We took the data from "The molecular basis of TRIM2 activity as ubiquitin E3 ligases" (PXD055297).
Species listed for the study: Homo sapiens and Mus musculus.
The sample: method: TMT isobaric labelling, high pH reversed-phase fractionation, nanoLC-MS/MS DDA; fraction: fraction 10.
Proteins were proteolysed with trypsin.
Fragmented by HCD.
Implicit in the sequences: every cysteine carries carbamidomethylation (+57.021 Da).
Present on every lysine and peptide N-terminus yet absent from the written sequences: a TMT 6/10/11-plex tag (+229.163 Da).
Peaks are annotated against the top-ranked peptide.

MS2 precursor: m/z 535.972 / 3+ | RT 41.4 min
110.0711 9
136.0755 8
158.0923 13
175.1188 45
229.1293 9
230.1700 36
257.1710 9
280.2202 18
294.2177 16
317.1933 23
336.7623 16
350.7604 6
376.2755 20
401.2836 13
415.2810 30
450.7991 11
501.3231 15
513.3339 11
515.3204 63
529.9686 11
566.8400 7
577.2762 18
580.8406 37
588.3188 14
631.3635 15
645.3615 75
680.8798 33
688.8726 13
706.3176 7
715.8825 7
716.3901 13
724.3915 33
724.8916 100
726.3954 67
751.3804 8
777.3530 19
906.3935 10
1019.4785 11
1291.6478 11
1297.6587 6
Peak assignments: 175.1188 [y1 +R], 317.1933 [y3 +AA], 577.2762 [y5 +ME], 706.3176 [y6 +E], 777.3530 [y7 +A], 906.3935 [y8 +E], 1019.4785 [y9 +L], 294.2177 [b1^2 +K], 350.7604 [b2^2 +L], 415.2810 [b3^2 +E], 450.7991 [b4^2 +A], 515.3204 [b5^2 +E], 580.8406 [b6^2 +M], 645.3615 [b7^2 +E], 680.8798 [b8^2 +A], 158.0923 [y1-NH3], 229.1293 [y2-NH3], 529.9686 [prec-H2O^3], 230.1700 [whole tag]
Peptide matches: {"KLEAEMEAAR": "very high, 99%"}
PTMs: only the fixed ones
Chemical formula: C63[13C]8H122N16[15N]2O21S
Theoretical neutral mass: 1604.8962 Da
Matched intensity: 53%
Bond coverage: 9 of 9
Measured neutral mass: 1604.894 Da